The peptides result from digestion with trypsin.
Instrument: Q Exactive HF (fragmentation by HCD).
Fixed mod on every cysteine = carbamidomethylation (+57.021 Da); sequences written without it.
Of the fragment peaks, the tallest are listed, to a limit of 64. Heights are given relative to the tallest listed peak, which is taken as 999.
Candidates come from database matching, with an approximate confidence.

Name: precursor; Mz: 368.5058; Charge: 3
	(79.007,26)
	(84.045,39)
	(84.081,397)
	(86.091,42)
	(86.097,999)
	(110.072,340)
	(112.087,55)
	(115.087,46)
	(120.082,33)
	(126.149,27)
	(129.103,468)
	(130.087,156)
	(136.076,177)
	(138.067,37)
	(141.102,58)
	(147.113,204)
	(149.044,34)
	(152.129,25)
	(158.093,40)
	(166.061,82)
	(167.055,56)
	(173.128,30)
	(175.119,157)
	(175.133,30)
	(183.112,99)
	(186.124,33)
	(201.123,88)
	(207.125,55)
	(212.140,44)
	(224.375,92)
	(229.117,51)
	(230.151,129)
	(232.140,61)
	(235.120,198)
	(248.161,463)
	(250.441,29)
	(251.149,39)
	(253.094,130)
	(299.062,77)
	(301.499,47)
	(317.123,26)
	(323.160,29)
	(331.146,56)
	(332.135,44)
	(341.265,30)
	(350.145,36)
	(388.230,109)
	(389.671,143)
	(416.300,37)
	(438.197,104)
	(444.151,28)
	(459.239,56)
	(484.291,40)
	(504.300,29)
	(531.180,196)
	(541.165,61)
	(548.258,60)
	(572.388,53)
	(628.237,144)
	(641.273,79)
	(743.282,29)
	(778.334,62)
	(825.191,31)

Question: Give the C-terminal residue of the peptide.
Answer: Residue: lysine (K).

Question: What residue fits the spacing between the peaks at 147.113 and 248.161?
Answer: With a residue mass of 101.048, threonine (T) matches the gap of 101.048.

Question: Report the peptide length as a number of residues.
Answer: Residues: 9.

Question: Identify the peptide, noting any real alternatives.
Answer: {"IDPHDYDTK": "very strong"}

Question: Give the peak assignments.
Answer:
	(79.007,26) unassigned
	(84.045,39) unassigned
	(84.081,397) immonium K-NH3
	(86.091,42) unassigned
	(86.097,999) immonium L/I
	(110.072,340) immonium H
	(112.087,55) unassigned
	(115.087,46) unassigned
	(120.082,33) unassigned
	(126.149,27) unassigned
	(129.103,468) y1-H2O
	(130.087,156) y1-NH3
	(136.076,177) immonium Y
	(138.067,37) unassigned
	(141.102,58) unassigned
	(147.113,204) y1
	(149.044,34) unassigned
	(152.129,25) unassigned
	(158.093,40) unassigned
	(166.061,82) unassigned
	(167.055,56) unassigned
	(173.128,30) unassigned
	(175.119,157) unassigned
	(175.133,30) unassigned
	(183.112,99) unassigned
	(186.124,33) unassigned
	(201.123,88) a2
	(207.125,55) int(PH-CO)
	(212.140,44) unassigned
	(224.375,92) unassigned
	(229.117,51) b2
	(230.151,129) y2-H2O
	(232.140,61) unassigned
	(235.120,198) int(PH)
	(248.161,463) y2
	(250.441,29) unassigned
	(251.149,39) unassigned
	(253.094,130) int(HD)
	(299.062,77) unassigned
	(301.499,47) unassigned
	(317.123,26) unassigned
	(323.160,29) unassigned
	(331.146,56) unassigned
	(332.135,44) unassigned
	(341.265,30) unassigned
	(350.145,36) int(DPH)
	(388.230,109) unassigned
	(389.671,143) y6^2+
	(416.300,37) unassigned
	(438.197,104) y7^2+
	(444.151,28) unassigned
	(459.239,56) unassigned
	(484.291,40) unassigned
	(504.300,29) unassigned
	(531.180,196) int(HDYD)
	(541.165,61) unassigned
	(548.258,60) unassigned
	(572.388,53) unassigned
	(628.237,144) int(PHDYD)
	(641.273,79) y5
	(743.282,29) unassigned
	(778.334,62) y6
	(825.191,31) unassigned

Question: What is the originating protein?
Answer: Translation initiation factor IF-3 (infC, A0ABY6I2H1), residues 117 to 125.

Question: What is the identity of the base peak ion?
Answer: At m/z 86.097: immonium L/I, corresponding to the immonium ion of leucine or isoleucine.

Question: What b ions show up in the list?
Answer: b2.

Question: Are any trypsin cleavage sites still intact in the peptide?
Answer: None present.